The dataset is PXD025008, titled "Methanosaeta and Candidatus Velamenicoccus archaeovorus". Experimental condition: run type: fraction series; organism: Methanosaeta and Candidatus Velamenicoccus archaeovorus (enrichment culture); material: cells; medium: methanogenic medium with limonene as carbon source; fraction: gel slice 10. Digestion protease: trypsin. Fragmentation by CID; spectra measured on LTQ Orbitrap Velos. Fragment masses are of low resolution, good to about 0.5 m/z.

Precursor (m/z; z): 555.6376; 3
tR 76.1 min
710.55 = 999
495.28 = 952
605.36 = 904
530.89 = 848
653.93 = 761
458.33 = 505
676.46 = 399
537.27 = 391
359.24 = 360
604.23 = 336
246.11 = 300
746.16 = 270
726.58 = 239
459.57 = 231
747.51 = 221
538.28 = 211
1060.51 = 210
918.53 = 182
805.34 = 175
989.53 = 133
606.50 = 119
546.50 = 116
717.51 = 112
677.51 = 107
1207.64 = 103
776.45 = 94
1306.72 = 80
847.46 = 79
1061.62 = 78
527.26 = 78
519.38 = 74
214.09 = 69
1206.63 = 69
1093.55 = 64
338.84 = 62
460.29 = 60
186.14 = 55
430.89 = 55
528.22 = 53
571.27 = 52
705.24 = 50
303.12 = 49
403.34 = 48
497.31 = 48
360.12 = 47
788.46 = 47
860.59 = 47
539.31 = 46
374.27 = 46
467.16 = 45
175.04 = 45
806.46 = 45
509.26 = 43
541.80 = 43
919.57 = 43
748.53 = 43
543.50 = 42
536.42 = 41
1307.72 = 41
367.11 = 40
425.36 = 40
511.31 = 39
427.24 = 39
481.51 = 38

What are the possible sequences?
NVDEIYALAAFVLAR
Match confidence: secure

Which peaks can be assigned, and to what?
175.04 (y1 +R); 246.11 (y2 +A); 359.24 (y3 +L); 458.33 (y4 +V); 605.36 (y5 +F); 676.46 (y6 +A); 338.84 (y6++); 747.51 (y7 +A); 374.27 (y7++); 860.59 (y8 +L); 430.89 (y8++); 726.58 (y13++); 214.09 (b2 +NV); 571.27 (b5 +DEI); 805.34 (b7 +YA); 403.34 (b7++); 918.53 (b8 +L); 989.53 (b9 +A); 495.28 (b9++); 1060.51 (b10 +A); 530.89 (b10++); 1207.64 (b11 +F); 1306.72 (b12 +V); 653.93 (b12++); 710.55 (b13++ +L); 746.16 (b14++ +A); 717.51 (y13-H2O++); 186.14 (a2); 604.23 (b11++ or y11++); 360.12 (y3 M+1); 606.50 (y5 M+1); 677.51 (y6 M+1); 748.53 (y7 M+1); 806.46 (b7 M+1); 919.57 (b8 M+1); 1061.62 (b10 M+1); 1307.72 (b12 M+1)

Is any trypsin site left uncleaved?
None were missed.